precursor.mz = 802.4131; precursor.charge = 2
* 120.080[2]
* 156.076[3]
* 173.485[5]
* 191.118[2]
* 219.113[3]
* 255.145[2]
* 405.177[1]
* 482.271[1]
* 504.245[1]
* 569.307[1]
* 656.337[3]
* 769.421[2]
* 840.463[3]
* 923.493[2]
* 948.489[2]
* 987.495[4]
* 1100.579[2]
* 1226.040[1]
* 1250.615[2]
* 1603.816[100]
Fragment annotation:
156.076 → y1+ +H
255.145 → y2+ +V
482.271 → y5+ +GAV
569.307 → y6+ +S
656.337 → y7+ +S
769.421 → y8+ +I
840.463 → y9+ +A
987.495 → y10+ +M[+15.9949]
1100.579 → y11+ +L
219.113 → b2+ +FA
405.177 → b4+ +AD
504.245 → b5+ +V
948.489 → b9+
1250.615 → b13+
923.493 → y10-CH4SO+
191.118 → a2+
1603.816 → prec+
120.080 → immonium F
Candidates, best first:
1) FAADVLM[+15.9949]AISSGAVVH [secure, 99%]
Modifications: oxidation on M7
Elemental formula: C71H114N18O22S
Theoretical neutral mass: 1602.8076 Da
Precursor mass error: +2.5 ppm
Explained intensity: 96%
Bond coverage: 12 of 15
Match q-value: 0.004
Species: Homo sapiens
Neutral mass: 1602.812 Da
Order taken from the database: F1-A2, A3-D4, G12-A13

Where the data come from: Source species: Homo sapiens. The sample: run type: fraction series; strain: SK-N-MC expressing HLA-A*02:01; material: cells; health: Ewing sarcoma; treatment: untreated; extract: HLA class I peptides (bb7.2 immunoprecipitation); fraction: 1. Note that the peptides were measured with no protease digestion. MS/MS acquired on Orbitrap Fusion.